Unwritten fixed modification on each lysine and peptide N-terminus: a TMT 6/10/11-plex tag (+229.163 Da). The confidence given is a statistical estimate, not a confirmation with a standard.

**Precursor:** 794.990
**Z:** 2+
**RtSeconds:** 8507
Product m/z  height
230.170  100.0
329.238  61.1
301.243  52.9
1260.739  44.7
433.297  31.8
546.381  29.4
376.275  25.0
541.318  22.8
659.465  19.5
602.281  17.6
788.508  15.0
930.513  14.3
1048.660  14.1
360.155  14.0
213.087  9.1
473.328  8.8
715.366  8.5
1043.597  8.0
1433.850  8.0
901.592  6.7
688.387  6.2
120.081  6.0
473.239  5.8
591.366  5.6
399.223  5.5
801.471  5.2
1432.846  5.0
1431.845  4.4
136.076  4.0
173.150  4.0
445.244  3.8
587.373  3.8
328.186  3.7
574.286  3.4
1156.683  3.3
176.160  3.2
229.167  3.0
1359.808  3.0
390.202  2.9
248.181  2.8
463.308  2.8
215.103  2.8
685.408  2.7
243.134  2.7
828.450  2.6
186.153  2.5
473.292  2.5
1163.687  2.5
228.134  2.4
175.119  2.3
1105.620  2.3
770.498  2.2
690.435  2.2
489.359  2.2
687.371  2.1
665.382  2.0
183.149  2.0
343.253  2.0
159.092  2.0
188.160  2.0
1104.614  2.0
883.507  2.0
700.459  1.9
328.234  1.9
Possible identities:
1) VPDFLEILGK - 99%
PTMs: only the fixed ones | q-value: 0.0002
Marked peaks: immonium F = 120.081, internal PD = 213.087, whole tag = 230.170, internal LE = 243.134, a1+ = 301.243, b1+ = 329.238, internal PDF = 360.155, y1+ = 376.275, internal FLE = 390.202, y2+ = 433.297, internal PDFL = 473.239, b3+ = 541.318, y3+ = 546.381, internal PDFLE = 602.281, y4+ = 659.465, b4+ = 688.387, internal PDFLEI = 715.366, y5-H2O+ = 770.498, y5+ = 788.508, b5+ = 801.471, y6+ = 901.592, b6+ = 930.513, b7+ = 1043.597, y7+ = 1048.660, b8+ = 1156.683, y8+ = 1163.687, y9+ = 1260.739

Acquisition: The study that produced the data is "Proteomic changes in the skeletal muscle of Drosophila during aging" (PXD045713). The specimen is from Drosophila melanogaster. Sample conditions: run type: fraction series; strain: w1118; material: thorax (skeletal muscle), male; mixed conditions: age 1 week and 8 weeks; fraction: 13. Cleaved with trypsin. Instrument used: Orbitrap Fusion. Fragmentation used: HCD.